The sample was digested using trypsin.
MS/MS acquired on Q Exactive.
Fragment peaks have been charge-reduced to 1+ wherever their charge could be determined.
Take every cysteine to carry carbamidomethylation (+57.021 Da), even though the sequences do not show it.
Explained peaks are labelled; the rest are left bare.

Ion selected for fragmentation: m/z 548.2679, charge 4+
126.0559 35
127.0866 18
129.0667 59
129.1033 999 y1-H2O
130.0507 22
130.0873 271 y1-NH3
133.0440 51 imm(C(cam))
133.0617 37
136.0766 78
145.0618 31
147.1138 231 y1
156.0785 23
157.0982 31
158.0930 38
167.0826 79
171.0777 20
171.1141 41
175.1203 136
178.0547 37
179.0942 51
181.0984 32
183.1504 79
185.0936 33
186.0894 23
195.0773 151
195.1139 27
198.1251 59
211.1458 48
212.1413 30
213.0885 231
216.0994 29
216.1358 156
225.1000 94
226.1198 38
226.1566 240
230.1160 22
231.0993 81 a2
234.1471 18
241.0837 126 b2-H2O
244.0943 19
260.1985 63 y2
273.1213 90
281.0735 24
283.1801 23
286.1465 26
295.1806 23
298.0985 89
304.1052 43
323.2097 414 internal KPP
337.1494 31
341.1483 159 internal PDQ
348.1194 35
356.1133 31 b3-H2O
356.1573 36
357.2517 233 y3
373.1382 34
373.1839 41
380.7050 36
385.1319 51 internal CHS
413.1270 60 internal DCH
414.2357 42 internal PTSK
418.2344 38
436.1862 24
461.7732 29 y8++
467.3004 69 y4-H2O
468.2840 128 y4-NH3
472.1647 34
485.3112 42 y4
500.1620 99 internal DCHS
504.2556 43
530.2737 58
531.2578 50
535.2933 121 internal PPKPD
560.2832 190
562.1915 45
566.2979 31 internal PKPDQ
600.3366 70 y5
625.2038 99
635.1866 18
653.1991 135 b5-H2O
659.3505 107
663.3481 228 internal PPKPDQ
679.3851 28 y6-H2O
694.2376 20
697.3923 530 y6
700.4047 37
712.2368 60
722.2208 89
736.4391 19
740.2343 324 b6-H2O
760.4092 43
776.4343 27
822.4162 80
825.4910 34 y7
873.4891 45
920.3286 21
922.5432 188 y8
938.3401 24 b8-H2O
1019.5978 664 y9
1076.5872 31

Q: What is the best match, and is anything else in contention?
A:
- EEDCHSPTSKPPKPDQPLK (99%)

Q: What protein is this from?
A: Eukaryotic translation initiation factor 4B (EIF4B, P23588), residues 454 to 472.

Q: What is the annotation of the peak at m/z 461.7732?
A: m/z 461.7732, ion y8++, the last 8 residues (PKPDQPLK), charge 2+.